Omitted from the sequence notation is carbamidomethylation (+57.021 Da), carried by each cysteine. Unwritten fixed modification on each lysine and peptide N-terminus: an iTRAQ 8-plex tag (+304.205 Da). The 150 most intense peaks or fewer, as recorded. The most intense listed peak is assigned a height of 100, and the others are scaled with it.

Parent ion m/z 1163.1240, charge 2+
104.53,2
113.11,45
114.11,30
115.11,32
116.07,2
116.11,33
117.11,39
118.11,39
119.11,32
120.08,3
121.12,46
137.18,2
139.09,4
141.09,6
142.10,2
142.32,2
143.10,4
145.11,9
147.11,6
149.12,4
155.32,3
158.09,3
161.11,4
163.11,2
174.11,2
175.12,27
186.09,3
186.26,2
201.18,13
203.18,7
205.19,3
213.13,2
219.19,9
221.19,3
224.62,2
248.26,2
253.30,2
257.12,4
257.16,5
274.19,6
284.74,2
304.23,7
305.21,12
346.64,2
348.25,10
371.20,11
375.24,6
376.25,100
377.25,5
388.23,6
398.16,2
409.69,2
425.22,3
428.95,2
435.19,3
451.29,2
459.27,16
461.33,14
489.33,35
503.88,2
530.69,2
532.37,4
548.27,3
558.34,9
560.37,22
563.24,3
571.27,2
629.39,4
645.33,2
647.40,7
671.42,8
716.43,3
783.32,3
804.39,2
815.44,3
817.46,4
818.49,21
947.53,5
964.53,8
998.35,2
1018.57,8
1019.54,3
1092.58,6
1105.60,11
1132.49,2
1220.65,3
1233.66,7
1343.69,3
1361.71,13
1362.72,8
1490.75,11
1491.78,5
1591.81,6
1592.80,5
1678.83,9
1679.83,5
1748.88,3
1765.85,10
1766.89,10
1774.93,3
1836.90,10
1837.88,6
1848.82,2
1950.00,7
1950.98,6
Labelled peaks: 376.25 -> b1+, 121.12 -> tag reporter, 113.11 -> tag reporter, 117.11 -> tag reporter, 118.11 -> tag reporter, 489.33 -> b2+, 116.11 -> tag reporter, 115.11 -> tag reporter, 119.11 -> tag reporter, 114.11 -> tag reporter, 175.12 -> y1+, 560.37 -> b3+, 818.49 -> y7+, 459.27 -> y4+, 461.33 -> a2+, 1361.71 -> y12+, 305.21 -> tag ion, 1105.60 -> y10+, 1490.75 -> y13+, 371.20 -> y3-NH3+, 1765.85 -> y16+, 348.25 -> a1+, 1836.90 -> y17+, 558.34 -> y5+, 1678.83 -> y15+, 1018.57 -> y9+, 964.53 -> b7+, 671.42 -> y6+, 1362.72 -> y12+ 13C, 647.40 -> b4+, 1233.66 -> y11+, 1950.00 -> y18+, 274.19 -> y2+, 1950.98 -> y18+ 13C, 1092.58 -> b8+, 388.23 -> y3+, 1591.81 -> y14+, 1679.83 -> y15+ 13C, 1592.80 -> y14+ 13C, 947.53 -> y8+, 377.25 -> b1+ 13C, 257.16 -> y2-NH3+, 532.37 -> a3+, 817.46 -> b6-H2O+, 629.39 -> b4-H2O+, 257.12 -> int(QQ), 1220.65 -> b9+, 716.43 -> b5-H2O+, 158.09 -> y1-NH3+, 186.09 -> int(AN), 1343.69 -> y12-H2O+, 435.19 -> int(SAEF)
Best hit: ALASSTEQQSAEFLVANVR, probability 99%
Modifications: only the fixed ones | Formula: C93[13C]7H165N28[15N]O34 | Calculated mass: 2324.2279 Da | Protein match: CBS domain-containing protein (PHATRDRAFT_37368, B7G2W3) | Protein positions: 160-178 | Species: Phaeodactylum tricornutum | Residues whose order the peaks leave open: none

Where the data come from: Material from Phaeodactylum tricornutum was analysed. Sample details: material: cells. Cleavage enzyme: trypsin. These spectra were measured on LTQ Orbitrap Velos.